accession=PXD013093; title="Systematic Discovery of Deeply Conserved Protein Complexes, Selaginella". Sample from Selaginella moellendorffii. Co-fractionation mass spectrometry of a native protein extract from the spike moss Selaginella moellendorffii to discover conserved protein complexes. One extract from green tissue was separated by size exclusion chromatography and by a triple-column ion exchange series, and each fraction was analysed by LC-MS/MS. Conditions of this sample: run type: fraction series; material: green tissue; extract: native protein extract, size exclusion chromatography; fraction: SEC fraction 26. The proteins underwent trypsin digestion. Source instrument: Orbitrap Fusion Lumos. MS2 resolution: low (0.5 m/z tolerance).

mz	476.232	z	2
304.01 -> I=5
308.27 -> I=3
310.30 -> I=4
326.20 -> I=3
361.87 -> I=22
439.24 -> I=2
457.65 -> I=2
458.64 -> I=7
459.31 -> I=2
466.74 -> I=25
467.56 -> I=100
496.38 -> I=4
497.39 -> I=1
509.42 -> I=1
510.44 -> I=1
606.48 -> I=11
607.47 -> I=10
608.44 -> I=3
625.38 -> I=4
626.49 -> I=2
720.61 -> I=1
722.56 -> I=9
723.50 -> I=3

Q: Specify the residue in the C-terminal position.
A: It is lysine (K).

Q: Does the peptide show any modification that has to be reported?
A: Nope.

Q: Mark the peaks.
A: 496.38 = y3, 722.56 = y5, 361.87 = y5^2, 467.56 = prec-H2O^2, 497.39 = y3 13C, 723.50 = y5 13C

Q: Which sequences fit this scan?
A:
1. QTPEWYK 0.99

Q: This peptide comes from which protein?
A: monodehydroascorbate reductase (NADH) (SELMODRAFT_170362, D8RD19), residues 119 to 125; it is shared, with other genes numbering 1.

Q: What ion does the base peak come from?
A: It is prec-H2O^2 at m/z 467.56: the whole peptide after loss of water.